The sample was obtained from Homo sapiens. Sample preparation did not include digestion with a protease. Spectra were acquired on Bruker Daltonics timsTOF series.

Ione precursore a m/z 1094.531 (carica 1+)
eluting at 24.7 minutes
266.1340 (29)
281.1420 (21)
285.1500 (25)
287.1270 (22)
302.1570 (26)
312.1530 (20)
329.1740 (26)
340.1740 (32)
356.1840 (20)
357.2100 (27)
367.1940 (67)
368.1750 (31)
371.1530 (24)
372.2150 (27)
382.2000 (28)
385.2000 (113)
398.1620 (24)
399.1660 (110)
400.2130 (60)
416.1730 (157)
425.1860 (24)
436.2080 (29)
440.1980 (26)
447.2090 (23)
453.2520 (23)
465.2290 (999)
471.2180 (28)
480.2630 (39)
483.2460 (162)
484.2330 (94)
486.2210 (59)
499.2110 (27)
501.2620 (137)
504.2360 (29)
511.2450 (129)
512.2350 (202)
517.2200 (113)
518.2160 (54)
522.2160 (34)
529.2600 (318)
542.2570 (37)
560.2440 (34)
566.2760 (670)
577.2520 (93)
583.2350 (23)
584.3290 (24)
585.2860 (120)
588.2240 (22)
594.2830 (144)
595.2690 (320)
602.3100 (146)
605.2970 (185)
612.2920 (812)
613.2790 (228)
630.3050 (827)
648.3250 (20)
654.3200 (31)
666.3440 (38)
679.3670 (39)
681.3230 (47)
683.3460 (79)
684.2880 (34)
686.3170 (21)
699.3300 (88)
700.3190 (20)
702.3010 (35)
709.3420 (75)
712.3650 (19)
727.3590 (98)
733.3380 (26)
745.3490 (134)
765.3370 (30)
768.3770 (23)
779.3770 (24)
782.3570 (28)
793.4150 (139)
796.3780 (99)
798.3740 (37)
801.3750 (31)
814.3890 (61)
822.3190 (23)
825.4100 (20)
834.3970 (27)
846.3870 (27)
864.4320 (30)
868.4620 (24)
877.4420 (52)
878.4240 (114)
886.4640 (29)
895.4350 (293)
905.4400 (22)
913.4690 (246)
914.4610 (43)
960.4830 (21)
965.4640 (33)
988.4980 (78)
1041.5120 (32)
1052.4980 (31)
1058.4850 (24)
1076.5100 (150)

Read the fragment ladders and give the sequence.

Since the precursor at m/z 1094.531 has charge 1+, its neutral mass is 1093.524 Da.

y-ion ladder, read starting at the C-terminus, from H2O plus a proton (19.018):
y2 281.1420: +262.1242 = a gap that fits V + Y (order open)
y3 368.1750: +87.0330 = S
y4 465.2290: +97.0540 = P
y5 566.2760: +101.0470 = T
y6 679.3670: +113.0910 = L/I
y7 793.4150: +114.0480 = N
Whole peptide (MH+) minus the last y ion: 301.12 = a gap that fits D + W (order open)

b ladder as read from the N-terminus, with a proton (1.007) as the base:
b(n) 416.1730: +415.1657 = a gap, left open
b(n) 529.2600: +113.0870 = L/I
b(n) 630.3050: +101.0450 = T
b(n) 727.3590: +97.0540 = P
b(n) 814.3890: +87.0300 = S
b(n) 913.4690: +99.0800 = V
Subtracting water and the last b ion from MH+: 163.05 = Y

Sequence with mass gaps: [301.12 Da]NLTPSVY. L is written for L/I.

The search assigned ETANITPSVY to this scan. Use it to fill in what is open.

ETA accounts for the 301.12 gap (calc. 301.127).
Calculated mass 1093.529 Da; observed 1093.524 Da.

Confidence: 99%
Peak labels: y2 281.1420, internal-NIT 329.1740, y3 368.1750, internal-TPSV 385.2000, internal-TANI 400.2130, b4 416.1730, y4 465.2290, a5 501.2620, b5-H2O 511.2450, b5-NH3 512.2350, b5 529.2600, y5 566.2760, a6 602.3100, b6-H2O 612.2920, b6-NH3 613.2790, b6 630.3050, y6 679.3670, b7-H2O 709.3420, b7 727.3590, y7 793.4150, b8-H2O 796.3780, b8 814.3890, y8 864.4320, b9-H2O 895.4350, b9 913.4690, b9 M+1 914.4610, y9 965.4640, parent-H2O 1076.5100